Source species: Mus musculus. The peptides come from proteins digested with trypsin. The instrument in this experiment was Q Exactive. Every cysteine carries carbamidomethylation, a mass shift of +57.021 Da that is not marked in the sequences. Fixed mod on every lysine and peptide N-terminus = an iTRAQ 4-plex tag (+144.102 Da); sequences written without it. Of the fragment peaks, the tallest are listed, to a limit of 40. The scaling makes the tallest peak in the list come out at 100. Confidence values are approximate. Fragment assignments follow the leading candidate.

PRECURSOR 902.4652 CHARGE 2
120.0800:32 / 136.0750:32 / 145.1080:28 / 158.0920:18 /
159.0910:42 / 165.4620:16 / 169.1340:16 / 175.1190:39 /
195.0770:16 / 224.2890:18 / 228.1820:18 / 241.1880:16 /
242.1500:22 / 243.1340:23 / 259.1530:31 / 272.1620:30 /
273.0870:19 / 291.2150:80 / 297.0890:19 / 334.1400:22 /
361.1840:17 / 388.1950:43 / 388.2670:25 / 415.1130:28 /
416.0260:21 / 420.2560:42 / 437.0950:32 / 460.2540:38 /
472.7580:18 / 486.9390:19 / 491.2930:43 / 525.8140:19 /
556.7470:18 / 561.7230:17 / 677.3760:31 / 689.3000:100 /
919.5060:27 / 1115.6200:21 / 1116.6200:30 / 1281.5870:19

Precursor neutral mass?
1802.916 Da, found by subtracting 1.00728 from the m/z and multiplying the difference by 2.

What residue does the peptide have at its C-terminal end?
Lysine, K.

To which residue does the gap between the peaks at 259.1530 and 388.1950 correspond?
The interval measures 129.0420 and matches glutamate (E), residue mass 129.0426.

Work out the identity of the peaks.
y1 at 291.2150, y2 at 420.2560, y3 at 491.2930, y4 at 677.3760, y6 at 919.5060, y6 2+ at 460.2540, y8 at 1115.6200, b1 at 259.1530, b2 at 388.1950, b4 at 689.3000, internal IE at 243.1340, immonium W at 159.0910, intact tag at 145.1080

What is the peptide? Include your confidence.
NEWDPVIEWAEK
Confidence: confident

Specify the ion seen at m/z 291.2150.
Ion: y1. m/z: 291.2150. Corresponds to the last residue (K), charge 1+.

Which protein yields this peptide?
ATP synthase mitochondrial F1 complex assembly factor 2 (Atpaf2, Q91YY4), residues 156 to 167.

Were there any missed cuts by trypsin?
No site was missed.

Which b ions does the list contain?
b1, b2 and b4.